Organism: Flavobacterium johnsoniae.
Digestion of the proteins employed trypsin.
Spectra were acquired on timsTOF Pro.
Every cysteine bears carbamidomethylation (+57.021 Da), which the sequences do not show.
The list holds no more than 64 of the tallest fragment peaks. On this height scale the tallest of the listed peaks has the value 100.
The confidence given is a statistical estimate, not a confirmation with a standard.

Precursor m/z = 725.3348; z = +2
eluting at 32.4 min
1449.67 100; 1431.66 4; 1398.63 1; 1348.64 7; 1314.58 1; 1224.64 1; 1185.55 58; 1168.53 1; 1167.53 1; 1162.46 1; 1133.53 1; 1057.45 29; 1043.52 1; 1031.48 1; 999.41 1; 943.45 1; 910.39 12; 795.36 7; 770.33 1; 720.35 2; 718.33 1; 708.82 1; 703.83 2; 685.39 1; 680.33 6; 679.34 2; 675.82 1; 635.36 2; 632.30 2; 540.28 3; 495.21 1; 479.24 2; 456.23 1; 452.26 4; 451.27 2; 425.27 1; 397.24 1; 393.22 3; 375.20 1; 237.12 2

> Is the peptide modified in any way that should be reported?
No reportable modification.

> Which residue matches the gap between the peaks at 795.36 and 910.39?
It works out to 115.03, which fits aspartate (D) (residue mass 115.03).

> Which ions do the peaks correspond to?
* 237.12 = a2
* 375.20 = b3-18
* 393.22 = b3
* 451.27 = y3
* 540.28 = b4
* 680.33 = y5
* 770.33 = b6
* 795.36 = y6
* 910.39 = y7
* 999.41 = b8
* 1057.45 = y8
* 1162.46 = b9
* 1167.53 = y9-18
* 1168.53 = y9-17
* 1185.55 = y9
* 1449.67 = parent

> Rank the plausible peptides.
* TYKFDDNDYLR - high